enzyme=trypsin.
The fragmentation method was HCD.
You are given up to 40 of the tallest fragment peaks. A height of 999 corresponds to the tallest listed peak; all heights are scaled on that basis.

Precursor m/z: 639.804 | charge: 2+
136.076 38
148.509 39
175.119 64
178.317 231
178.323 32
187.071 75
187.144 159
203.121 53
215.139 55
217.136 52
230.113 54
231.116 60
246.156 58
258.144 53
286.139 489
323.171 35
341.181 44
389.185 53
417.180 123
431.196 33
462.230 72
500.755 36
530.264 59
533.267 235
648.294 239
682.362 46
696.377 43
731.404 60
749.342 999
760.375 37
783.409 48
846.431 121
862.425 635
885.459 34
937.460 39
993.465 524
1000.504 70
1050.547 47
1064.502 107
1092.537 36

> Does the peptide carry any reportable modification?
No, nothing to report.

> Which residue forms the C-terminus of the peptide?
R, arginine.

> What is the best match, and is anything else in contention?
ADVMITDASEAR
Estimated probability: 0.99

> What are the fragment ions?
y1+ 175.119, b2+ 187.071, internal-IT-CO 187.144, internal-VM-CO 203.121, internal-IT 215.139, internal-VM 231.116, y2+ 246.156, a3+ 258.144, b3+ 286.139, a4+ 389.185, b4+ 417.180, y4+ 462.230, b5+ 530.264, y5+ 533.267, y6+ 648.294, y7+ 749.342, y8+ 862.425, y9+ 993.465, y10+ 1092.537

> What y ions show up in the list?
y1, y2, y4, y5, y6, y7, y8, y9 and y10.

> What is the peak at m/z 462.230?
m/z 462.230 represents y4+, namely the last 4 residues (SEAR), charge 1+.